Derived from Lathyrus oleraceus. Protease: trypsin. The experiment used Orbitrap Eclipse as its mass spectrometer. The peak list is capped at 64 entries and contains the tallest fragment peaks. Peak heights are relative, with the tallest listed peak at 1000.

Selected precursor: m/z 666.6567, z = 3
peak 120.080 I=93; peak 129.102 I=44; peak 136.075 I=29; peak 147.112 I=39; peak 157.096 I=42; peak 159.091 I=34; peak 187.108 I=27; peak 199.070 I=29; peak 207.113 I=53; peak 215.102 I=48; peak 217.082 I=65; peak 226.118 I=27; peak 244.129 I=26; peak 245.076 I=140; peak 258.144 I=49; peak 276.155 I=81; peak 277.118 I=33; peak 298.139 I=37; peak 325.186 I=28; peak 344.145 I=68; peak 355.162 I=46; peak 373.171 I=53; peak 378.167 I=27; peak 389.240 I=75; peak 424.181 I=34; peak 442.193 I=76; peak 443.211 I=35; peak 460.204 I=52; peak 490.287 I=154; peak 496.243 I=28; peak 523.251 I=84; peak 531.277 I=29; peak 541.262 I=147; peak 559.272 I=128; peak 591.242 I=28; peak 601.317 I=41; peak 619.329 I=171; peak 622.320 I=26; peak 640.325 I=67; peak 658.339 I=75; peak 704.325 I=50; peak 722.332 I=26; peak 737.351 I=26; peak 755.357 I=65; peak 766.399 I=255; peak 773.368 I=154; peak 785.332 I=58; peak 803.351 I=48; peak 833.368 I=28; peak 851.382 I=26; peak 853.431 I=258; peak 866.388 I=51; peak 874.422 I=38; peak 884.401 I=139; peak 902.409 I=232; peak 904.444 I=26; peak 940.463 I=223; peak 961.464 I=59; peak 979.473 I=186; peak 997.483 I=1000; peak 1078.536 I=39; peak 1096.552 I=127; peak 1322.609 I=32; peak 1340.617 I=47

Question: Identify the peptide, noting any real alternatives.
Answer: VGSESVVDEVGSSFETIEK - high, 99%

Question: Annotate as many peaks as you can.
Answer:
- y9+, 997.483
- y7+, 853.431
- y6+, 766.399
- b9+, 902.409
- y8+, 940.463
- y9-H2O+, 979.473
- y5+, 619.329
- y4+, 490.287
- b8+, 773.368
- b6-H2O+, 541.262
- internal DE, 245.076
- b9-H2O+, 884.401
- b6+, 559.272
- y10+, 1096.552
- immonium F, 120.080
- y2+, 276.155
- b5-H2O+, 442.193
- y3+, 389.240
- b7+, 658.339
- internal VDE, 344.145
- b7-H2O+, 640.325
- internal SE, 217.082
- b8-H2O+, 755.357
- b4+, 373.171
- b5+, 460.204
- y2-H2O+, 258.144
- internal VD, 215.102
- y12+, 1340.617
- b4-H2O+, 355.162
- a2+, 129.102
- b2+, 157.096
- y5-H2O+, 601.317
- y10-H2O+, 1078.536
- y1+, 147.112
- internal VVDE, 443.211
- internal FE, 277.118
- y12-H2O+, 1322.609
- a6+, 531.277
- internal SE-H2O, 199.070
- internal SV, 187.108
- b3-H2O+, 226.118
- internal FET, 378.167
- b3+, 244.129

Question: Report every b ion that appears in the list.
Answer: b2, b3, b4, b5, b6, b7, b8 and b9.

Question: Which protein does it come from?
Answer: AIG1-type G domain-containing protein (KIW84_071688, A0A9D4VKW4, Pisum sativum), residues 246 to 264.

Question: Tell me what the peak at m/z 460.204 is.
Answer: For m/z 460.204, the assignment is b5+: the first 5 residues (VGSES), charge 1+.